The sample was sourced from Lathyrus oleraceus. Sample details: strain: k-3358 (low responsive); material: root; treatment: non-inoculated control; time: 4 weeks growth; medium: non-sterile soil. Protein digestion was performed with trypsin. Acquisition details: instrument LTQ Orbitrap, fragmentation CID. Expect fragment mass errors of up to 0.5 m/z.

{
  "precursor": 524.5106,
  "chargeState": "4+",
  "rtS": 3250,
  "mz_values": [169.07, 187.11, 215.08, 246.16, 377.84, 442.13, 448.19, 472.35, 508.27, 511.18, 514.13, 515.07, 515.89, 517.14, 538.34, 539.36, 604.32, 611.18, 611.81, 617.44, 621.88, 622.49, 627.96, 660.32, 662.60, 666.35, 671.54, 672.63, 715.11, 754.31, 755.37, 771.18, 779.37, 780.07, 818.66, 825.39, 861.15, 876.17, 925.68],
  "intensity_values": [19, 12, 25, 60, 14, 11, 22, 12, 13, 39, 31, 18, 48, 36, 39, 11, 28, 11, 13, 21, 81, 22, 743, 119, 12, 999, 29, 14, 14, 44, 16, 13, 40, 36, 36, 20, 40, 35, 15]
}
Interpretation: VDANEEKNKELASEYEVK 0.99
PTMs: none
Formula: C89H143N23O35
Error: +0.8 ppm
Explained intensity: 82%
Bonds covered: 7 of 17
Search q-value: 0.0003
Residues whose order the peaks leave open: A3-L11, S13-E14, V17-K18
Peak assignments: 215.08 b2+, 246.16 y2+, 511.18 b5-H2O+, 538.34 y4+, 539.36 y4+ M+1, 621.88 y16-H2O+++, 627.96 y16+++, 660.32 y17-H2O+++ or y17-NH3+++, 666.35 y17+++, 671.54 b12++, 754.31 y6+, 755.37 y6+ M+1, 779.37 b14++, 825.39 y7+, 861.15 b15++